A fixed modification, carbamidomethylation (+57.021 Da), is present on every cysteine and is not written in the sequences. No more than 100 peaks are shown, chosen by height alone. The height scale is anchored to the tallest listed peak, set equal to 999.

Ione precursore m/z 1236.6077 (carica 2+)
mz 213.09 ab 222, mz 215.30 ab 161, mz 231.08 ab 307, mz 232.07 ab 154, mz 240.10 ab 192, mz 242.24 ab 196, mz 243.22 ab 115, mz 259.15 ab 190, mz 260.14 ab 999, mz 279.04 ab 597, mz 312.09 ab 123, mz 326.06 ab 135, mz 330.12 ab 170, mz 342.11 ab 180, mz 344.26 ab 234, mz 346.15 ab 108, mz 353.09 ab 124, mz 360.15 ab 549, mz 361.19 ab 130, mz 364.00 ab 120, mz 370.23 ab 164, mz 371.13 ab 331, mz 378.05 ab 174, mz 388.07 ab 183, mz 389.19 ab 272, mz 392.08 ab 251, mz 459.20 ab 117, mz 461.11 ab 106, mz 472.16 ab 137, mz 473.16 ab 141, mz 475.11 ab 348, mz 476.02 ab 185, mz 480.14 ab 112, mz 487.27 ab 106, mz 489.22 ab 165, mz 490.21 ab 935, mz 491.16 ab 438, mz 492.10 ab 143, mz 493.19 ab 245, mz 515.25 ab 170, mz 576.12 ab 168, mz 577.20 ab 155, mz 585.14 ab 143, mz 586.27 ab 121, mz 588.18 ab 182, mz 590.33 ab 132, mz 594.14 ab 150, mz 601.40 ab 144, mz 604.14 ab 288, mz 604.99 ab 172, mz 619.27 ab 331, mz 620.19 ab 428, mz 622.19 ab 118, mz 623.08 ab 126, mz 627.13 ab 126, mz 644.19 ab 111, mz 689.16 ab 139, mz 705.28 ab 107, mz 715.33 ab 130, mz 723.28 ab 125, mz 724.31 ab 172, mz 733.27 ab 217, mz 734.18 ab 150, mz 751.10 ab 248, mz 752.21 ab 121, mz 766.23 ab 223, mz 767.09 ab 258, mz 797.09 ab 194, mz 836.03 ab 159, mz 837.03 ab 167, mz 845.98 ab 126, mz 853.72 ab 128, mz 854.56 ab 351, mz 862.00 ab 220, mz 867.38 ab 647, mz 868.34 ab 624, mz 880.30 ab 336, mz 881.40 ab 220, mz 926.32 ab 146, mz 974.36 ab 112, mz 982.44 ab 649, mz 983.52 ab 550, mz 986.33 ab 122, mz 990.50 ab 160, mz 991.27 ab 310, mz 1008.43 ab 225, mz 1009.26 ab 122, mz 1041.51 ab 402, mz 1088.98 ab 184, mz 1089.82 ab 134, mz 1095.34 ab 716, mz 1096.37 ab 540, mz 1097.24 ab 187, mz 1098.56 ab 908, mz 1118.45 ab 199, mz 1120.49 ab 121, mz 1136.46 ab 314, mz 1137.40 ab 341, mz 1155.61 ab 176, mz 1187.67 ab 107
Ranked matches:
  YDLTEEEKQQILDTFETEIK - 99%
Error: +2.1 ppm; Intensity explained: 35%; Bonds covered: 14 of 19; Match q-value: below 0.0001; From protein: Acireductone dioxygenase (mtnD, O31669); Position in protein: 47-66; Neutral mass: 2471.201 Da; Order taken from the database: Y1-D2, Q10-L12, I19-K20
Fragment matches: y2+ at 260.14 | y4+ at 490.21 | y8+ at 982.44 | y7+ at 867.38 | b2+ at 279.04 | y17++ at 1041.51 | b4-H2O+ at 475.11 | b7+ at 880.30 | y5+ at 619.27 | b9+ at 1136.46 | b5-H2O+ at 604.14 | y3+ at 389.19 | b3+ at 392.08 | b4+ at 493.19 | b8+ at 1008.43 | y6+ at 766.23 | b7+ isotope at 881.40 | b6-H2O+ at 733.27 | b9-H2O+ at 1118.45 | y13++ at 797.09 | y16++ or b8-H2O+ at 990.50 | y4-NH3+ at 473.16 | a6+ at 723.28 | b8+ isotope at 1009.26 | b5+ at 622.19

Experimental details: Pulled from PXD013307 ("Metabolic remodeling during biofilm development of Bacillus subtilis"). Taxonomy: Bacillus subtilis subsp. subtilis NCIB 3610 = ATCC 6051 = DSM 10. The protein sample was treated with trypsin for digestion. For these spectra the fragmentation method was HCD. Fragments were measured at unit resolution, so match them within 0.5 m/z.